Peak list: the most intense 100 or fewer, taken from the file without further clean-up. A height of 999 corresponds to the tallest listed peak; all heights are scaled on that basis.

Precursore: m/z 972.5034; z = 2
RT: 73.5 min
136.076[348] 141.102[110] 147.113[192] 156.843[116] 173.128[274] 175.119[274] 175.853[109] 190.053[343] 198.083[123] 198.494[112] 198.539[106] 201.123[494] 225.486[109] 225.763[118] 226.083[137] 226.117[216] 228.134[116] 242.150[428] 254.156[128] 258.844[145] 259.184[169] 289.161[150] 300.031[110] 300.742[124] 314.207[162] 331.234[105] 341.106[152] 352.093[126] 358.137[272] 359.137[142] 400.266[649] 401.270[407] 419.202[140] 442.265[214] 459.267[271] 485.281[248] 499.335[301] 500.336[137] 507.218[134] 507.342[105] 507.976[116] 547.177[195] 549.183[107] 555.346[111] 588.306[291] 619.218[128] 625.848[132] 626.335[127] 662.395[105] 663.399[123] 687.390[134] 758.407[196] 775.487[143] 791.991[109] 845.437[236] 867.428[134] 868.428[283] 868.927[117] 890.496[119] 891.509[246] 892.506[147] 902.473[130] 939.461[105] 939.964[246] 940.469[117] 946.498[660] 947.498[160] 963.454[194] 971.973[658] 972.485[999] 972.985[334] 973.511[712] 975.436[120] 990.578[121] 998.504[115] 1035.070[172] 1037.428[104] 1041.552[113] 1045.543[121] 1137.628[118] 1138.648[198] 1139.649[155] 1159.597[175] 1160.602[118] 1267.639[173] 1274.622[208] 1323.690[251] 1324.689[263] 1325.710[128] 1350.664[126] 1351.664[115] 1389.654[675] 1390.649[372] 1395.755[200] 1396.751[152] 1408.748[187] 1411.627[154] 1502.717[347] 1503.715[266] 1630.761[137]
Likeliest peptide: TVLQIDDNVTSAVEGINR (confident, 99%)
Modifications: none
Formula: C81H138N24O31
Error: -1.9 ppm
Intensity explained: 29%
Backbone bonds with an ion: 15 of 17
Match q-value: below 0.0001
Neutral mass: 1942.992 Da
Order not fixed by the main ion series: T1-V2, G15-I16
Ions assigned: 173.13 a2; 175.12 y1; 201.12 b2; 289.16 y2; 314.21 b3; 442.27 b4; 459.27 y4; 555.35 b5; 588.31 y5; 687.39 y6; 758.41 y7; 845.44 y8; 946.50 y9; 947.50 y9+i; 998.50 b9; 1045.54 y10; 1159.60 y11; 1160.60 y11+i; 1274.62 y12; 1389.65 y13; 1390.65 y13+i; 1502.72 y14; 1503.72 y14+i; 1630.76 y15

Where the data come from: The biological source of the sample is Homo sapiens. Conditions of this sample: strain: HEK293; material: cell lysate; extract: GFP-Trap affinity pull-down. Proteins were cut into peptides with trypsin. These are HCD spectra acquired on Q Exactive HF-X.